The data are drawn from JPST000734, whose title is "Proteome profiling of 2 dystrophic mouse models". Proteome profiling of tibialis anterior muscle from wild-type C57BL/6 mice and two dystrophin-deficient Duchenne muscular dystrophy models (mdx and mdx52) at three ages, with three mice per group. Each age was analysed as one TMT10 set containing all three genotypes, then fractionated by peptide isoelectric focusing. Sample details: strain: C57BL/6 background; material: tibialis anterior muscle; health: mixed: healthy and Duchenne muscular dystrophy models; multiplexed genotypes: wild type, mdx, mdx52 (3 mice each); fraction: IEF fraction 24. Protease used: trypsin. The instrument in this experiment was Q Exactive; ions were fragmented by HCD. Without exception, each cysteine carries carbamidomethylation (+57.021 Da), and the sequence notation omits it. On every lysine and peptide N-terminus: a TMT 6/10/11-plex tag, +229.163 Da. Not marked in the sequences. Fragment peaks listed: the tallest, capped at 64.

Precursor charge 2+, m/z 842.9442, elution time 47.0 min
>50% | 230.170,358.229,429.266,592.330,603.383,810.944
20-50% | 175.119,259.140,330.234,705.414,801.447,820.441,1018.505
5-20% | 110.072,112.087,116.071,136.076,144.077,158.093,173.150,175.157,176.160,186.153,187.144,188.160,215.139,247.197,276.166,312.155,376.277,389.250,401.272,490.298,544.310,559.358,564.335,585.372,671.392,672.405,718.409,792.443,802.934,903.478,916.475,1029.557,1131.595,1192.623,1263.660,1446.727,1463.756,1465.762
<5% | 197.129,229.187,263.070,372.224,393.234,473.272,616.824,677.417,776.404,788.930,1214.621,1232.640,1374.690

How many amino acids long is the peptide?
12 amino acid residues.

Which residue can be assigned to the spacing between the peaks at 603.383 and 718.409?
With a residue mass of 115.027, aspartate (D) matches the gap of 115.026.

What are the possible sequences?
1. QAYLDM[Oxidation]DLTLTR (near certain, 99%)

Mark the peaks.
175.12 y1 | 276.17 y2 | 389.25 y3 | 490.30 y4 | 603.38 y5 | 718.41 y6 | 358.23 b1 | 429.27 b2 | 592.33 b3 | 705.41 b4 | 820.44 b5 | 158.09 y1-NH3 | 259.14 y2-NH3 | 372.22 y3-NH3 | 473.27 y4-NH3 | 585.37 y5-H2O | 801.45 y7-CH4SO | 916.48 y8-CH4SO | 1029.56 y9-CH4SO | 1192.62 y10-CH4SO | 1263.66 y11-CH4SO | 903.48 b6-CH4SO | 1018.51 b7-CH4SO | 1131.60 b8-CH4SO | 1232.64 b9-CH4SO | 330.23 a1 | 401.27 a2 | 564.34 a3 | 677.42 a4 | 792.44 a5 | 810.94 prec-CH4SO²⁺ | 187.14 int. LT-CO | 197.13 int. LT-H2O | 215.14 int. LT | 263.07 int. DM[Oxidation] | 112.09 immonium R-NH3 | 136.08 immonium Y | 230.17 tag ion